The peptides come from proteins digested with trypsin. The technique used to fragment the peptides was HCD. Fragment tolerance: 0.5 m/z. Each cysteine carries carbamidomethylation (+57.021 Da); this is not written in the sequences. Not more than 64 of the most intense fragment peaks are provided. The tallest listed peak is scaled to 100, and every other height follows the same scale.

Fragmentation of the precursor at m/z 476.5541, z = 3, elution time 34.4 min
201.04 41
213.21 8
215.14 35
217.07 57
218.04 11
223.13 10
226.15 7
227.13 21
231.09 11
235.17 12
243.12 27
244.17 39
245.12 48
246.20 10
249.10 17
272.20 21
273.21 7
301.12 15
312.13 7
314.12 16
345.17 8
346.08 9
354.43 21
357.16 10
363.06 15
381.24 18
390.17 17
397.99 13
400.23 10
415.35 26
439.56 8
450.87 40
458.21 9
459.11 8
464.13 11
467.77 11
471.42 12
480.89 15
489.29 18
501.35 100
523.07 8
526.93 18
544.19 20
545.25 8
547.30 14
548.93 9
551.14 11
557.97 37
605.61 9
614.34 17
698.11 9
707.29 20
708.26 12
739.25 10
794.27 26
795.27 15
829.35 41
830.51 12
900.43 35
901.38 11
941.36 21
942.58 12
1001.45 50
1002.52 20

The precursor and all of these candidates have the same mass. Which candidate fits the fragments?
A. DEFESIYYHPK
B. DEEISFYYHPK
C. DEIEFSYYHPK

C = DEIEFSYYHPK.

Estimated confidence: firm
Fragment assignments: 217.07 [a2] | 226.15 [y2-H2O] | 227.13 [y2-NH3 or b2-H2O] | 244.17 [y2] | 245.12 [b2] | 354.43 [y5++] | 363.06 [y3-H2O] | 381.24 [y3] | 397.99 [y6++] | 471.42 [y7++] | 544.19 [y4] | 545.25 [y4 isotope] | 707.29 [y5] | 708.26 [y5 isotope] | 794.27 [y6] | 795.27 [y6 isotope] | 941.36 [y7]